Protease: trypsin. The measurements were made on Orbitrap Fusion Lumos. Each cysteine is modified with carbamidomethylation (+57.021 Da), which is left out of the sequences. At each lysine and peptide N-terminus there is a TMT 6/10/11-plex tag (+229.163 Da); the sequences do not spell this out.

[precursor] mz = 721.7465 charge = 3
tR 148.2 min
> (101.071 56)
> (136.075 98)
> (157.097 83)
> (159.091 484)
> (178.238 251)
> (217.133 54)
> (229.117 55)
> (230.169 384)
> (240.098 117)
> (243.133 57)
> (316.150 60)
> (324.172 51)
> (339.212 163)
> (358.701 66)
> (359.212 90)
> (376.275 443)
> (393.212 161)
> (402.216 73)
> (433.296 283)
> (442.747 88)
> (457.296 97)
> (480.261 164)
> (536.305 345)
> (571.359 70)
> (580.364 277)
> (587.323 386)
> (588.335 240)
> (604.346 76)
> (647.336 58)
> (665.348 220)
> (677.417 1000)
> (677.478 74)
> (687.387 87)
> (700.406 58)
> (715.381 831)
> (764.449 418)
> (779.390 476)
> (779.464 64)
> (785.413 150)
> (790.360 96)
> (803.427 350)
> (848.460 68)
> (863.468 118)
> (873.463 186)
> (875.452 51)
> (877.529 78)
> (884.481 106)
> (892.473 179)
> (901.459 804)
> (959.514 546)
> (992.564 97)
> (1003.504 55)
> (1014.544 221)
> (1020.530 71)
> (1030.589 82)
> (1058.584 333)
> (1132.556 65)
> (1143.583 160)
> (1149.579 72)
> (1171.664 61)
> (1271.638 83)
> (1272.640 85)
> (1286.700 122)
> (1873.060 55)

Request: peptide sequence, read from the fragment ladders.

Precursor m/z 721.7465, charge 3+, neutral mass 2162.218 Da.

y series, reading in from the C-terminus, initial value water plus a proton (19.018):
y1 376.275: +357.257 = K(+229.16)
y2 433.296: +57.021 = G
y3 580.364: +147.068 = F
y4 677.417: +97.053 = P
y5 764.449: +87.032 = S
y6 877.529: +113.080 = L/I
y7 992.564: +115.035 = D
Going from the last y ion to the whole peptide (MH+): 1170.66 = residues not identified by this step

Take a proton (1.007) as the start and read the b series from the N-terminus:
b2 457.296: +456.289 = a gap (could be A + R, or L/I + N, or Q + V, after taking off the terminal +229.16, in either order)
b3 588.335: +131.039 = M
b5 803.427: +215.092 = a gap (could be N + T, or Q + S, in either order)
b ion 959.514: +156.087 = a gap (could be R, or G + V, in either order)
b ion 1058.584: +99.070 = V
b ion 1171.664: +113.080 = L/I
b ion 1286.700: +115.036 = D

These singly charged ions give only part of the sequence: {456.289}M{215.092}{156.087}VLDLSPFGK. Leu and Ile weigh the same, so both are written L.

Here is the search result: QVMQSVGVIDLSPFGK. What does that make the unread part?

456.289 = [TMT6plex]-QV (calculated 456.290)
215.092 = QS (calculated 215.091)
156.087 = VG (calculated 156.090)
Its calculated mass is 2162.218 Da, and the precursor gives 2162.218.

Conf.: almost certain, 99%
Explained peaks: Q immonium 101.071 | cleaved tag 230.169 | int DLS 316.150 | y4 2+ 339.212 | y1 376.275 | y2 433.296 | b2 457.296 | y3 580.364 | b3 588.335 | y4 677.417 | y5 764.449 | b5-H2O 785.413 | b5 803.427 | y6 877.529 | b6-H2O 884.481 | b7 959.514 | y7 992.564 | a8 1030.589 | b8 1058.584 | b9 1171.664 | b10 1286.700